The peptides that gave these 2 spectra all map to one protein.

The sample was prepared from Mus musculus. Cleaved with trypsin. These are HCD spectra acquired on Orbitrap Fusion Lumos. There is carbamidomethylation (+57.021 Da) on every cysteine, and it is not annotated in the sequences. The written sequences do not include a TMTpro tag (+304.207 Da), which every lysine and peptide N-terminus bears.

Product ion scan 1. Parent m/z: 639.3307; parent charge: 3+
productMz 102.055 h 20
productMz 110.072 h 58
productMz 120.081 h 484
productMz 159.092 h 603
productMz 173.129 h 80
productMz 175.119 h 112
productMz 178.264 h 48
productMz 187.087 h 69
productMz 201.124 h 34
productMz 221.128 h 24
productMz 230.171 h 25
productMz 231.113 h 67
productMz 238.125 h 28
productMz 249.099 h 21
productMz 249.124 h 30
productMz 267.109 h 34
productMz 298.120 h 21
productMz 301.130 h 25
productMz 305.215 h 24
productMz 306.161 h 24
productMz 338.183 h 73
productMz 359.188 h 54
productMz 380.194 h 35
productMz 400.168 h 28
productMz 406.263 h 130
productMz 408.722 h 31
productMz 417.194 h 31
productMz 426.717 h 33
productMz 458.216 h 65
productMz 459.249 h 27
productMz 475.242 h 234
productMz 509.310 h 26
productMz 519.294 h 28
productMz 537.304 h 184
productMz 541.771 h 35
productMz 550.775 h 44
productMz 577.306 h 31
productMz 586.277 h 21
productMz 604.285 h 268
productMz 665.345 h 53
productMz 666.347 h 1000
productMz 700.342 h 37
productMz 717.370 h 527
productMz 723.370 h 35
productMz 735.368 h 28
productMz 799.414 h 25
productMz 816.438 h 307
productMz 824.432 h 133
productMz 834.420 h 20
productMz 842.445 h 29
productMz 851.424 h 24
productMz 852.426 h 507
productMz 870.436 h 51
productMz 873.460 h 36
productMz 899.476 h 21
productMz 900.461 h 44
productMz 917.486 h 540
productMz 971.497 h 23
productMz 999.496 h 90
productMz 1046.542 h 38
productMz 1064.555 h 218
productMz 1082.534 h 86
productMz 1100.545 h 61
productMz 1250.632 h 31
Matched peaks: imm(E) 102.055, imm(H) 110.072, imm(F) 120.081, imm(W) 159.092, int TV-CO 173.129, y1 175.119, int TV 201.124, int FT-CO 221.128, int FT-H2O 231.113, y3++ 238.125, int EH-H2O 249.099, int FT 249.124, int EH 267.109, int HY 301.130, intact tag 305.215, y2 338.183, y5++ 359.188, int LEH 380.194, b1 406.263, y6++ 408.722, y3-NH3 458.216, y7++ 459.249, y3 475.242, a2 509.310, b2-H2O 519.294, b2 537.304, y4-H2O 586.277, y4 604.285, b3 666.347, y5-NH3 700.342, y5 717.370, y6-NH3 799.414, y6 816.438, a4 824.432, b4-H2O 834.420, b4 852.426, y7-H2O 899.476, y7-NH3 900.461, y7 917.486, a5 971.497, b5 999.496, y8-H2O 1046.542, y8 1064.555, b6-H2O 1082.534, b6 1100.545, y9 1250.632
Match: TMEWFTVLEHYR
Posterior probability: 99%

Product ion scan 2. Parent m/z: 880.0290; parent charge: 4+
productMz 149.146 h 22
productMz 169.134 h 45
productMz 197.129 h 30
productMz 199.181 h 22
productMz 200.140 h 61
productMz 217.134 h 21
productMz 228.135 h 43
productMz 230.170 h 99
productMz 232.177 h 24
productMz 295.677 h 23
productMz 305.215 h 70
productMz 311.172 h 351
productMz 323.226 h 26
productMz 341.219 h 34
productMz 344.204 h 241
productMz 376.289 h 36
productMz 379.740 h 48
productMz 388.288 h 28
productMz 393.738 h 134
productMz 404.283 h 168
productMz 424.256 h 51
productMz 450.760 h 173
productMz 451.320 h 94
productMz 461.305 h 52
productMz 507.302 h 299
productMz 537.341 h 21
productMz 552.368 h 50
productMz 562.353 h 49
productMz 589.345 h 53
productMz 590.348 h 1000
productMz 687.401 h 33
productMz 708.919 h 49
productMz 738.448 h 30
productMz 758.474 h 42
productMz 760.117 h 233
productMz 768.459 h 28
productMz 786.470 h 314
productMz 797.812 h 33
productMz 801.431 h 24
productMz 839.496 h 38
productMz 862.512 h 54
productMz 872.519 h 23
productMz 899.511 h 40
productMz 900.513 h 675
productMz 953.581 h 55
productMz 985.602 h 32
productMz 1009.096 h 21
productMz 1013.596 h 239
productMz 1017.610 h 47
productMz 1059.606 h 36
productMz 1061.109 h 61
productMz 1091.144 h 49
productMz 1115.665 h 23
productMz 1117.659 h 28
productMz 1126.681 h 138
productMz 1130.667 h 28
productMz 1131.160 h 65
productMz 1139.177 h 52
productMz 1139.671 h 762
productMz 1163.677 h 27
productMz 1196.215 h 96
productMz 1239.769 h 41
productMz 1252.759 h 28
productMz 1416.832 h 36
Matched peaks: int PV-CO 169.134, int PV 197.129, int NL-CO 200.140, int NL 228.135, intact tag 305.215, int PVN 311.172, int NLL 341.219, a1 376.289, b1 404.283, int PVNL 424.256, y1 451.320, b2 461.305, int PVNLL 537.341, y2 552.368, a3 562.353, b3 590.348, b4 687.401, y9++ 708.919, y3 738.448, a5 758.474, y14+++ 760.117, b5-H2O 768.459, b5 786.470, y15+++ 797.812, y4 839.496, int PFQGK 862.512, a6 872.519, b6 900.513, y11++ 953.581, a7 985.602, y12-NH3++ 1009.096, b7 1013.596, y12++ 1017.610, y13++ 1091.144, b8 1126.681, y14-H2O++ 1130.667, y14-NH3++ 1131.160, y14++ 1139.671, y7 1163.677, y15++ 1196.215, b9 1239.769, y16++ 1252.759, y9 1416.832
Match: VGEPVNLLIPFQGKPRPQVTWTK
Posterior probability: 99%

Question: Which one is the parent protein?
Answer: Myosin-binding protein C, cardiac-type (Mybpc3, O70468).

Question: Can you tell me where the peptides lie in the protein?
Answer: VGEPVNLLIPFQGKPRPQVTWTK (983-1005), TMEWFTVLEHYR (1105-1116).

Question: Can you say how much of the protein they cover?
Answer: The covered part amounts to 35 of 1270 residues (3%).